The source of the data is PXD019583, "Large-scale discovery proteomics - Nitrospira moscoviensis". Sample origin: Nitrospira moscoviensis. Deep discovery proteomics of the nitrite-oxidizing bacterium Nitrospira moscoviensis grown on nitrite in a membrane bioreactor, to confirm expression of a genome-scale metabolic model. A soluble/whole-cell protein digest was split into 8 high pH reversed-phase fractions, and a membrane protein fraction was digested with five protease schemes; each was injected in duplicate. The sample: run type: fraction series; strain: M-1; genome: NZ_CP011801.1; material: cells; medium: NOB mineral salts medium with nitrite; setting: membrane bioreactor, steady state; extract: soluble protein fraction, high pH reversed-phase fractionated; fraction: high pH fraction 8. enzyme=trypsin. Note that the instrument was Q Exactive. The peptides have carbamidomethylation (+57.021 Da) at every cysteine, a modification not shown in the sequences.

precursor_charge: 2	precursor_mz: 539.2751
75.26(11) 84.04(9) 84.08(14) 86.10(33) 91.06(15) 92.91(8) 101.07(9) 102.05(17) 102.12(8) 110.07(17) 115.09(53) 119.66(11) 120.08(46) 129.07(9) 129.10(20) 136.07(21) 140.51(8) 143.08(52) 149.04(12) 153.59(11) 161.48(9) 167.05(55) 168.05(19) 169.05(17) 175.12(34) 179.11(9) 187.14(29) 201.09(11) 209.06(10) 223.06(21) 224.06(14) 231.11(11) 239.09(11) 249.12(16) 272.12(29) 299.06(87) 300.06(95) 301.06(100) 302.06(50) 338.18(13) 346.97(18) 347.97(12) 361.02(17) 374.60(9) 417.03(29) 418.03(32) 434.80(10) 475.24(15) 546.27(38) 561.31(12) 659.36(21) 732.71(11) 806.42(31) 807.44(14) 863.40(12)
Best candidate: AAEFLAHYR
Reliability: firm, 99%
Formula: C50H72N14O13; Mass error: -4.3 ppm; Matched intensity: 33%; Backbone bonds with an ion: 7 of 8; Protein: Glycoside hydrolase 15-related protein (NITMOv2_4215, A0A0K2GIA9); Species: Nitrospira moscoviensis; Measured neutral mass: 1076.536 Da; Stretches of unproven order: none
Annotated peaks:
mz,ion
84.04,imm. E-H2O
86.10,imm. L/I
102.05,imm. E
110.07,imm. H
115.09,a2
120.08,imm. F
136.07,imm. Y
143.08,b2
175.12,y1
272.12,b3
338.18,y2
475.24,y3
546.27,y4
659.36,y5
806.42,y6